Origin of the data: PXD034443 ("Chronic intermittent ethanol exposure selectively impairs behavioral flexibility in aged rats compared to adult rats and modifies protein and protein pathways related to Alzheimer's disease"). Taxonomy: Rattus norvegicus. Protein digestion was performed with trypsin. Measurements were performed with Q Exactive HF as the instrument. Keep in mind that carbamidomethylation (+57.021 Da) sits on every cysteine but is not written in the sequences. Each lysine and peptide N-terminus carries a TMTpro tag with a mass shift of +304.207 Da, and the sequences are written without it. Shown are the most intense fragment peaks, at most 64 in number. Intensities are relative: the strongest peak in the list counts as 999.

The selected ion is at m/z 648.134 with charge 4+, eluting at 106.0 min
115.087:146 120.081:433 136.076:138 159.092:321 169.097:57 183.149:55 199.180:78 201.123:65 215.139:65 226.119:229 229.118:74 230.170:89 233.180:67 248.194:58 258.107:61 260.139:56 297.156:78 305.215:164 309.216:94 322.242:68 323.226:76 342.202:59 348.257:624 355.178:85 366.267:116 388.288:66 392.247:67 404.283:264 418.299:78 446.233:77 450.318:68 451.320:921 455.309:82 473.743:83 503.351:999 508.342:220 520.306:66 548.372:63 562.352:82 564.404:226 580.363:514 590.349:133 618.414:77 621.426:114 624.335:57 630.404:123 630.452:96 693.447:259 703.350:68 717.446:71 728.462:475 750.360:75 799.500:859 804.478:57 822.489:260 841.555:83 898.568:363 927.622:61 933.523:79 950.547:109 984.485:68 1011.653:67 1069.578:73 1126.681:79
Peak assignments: 451.32 y1 +K, 580.36 y2 +E, 693.45 y3 +L, 822.49 y4 +E, 950.55 y5 +Q, 404.28 b1 +V, 503.35 b2 +V, 728.46 b4 +PQ, 799.50 b5 +A, 898.57 b6 +V, 1011.65 b7 +L, 1126.68 b8 +D, 562.35 y2-H2O, 804.48 y4-H2O, 933.52 y5-NH3, 201.12 int LD-CO, 215.14 int LT, 226.12 int PQ, 229.12 int LD, 258.11 int QE, 297.16 int PQA, 342.20 int LDL, 624.34 int PQAVLD, 159.09 imm(W), 305.22 whole tag
Call: VVPQAVLDLLTWQELEK (secure)
Calculated mass: 2588.5075 Da
Residues whose order the peaks leave open: P3-Q4, L9-W12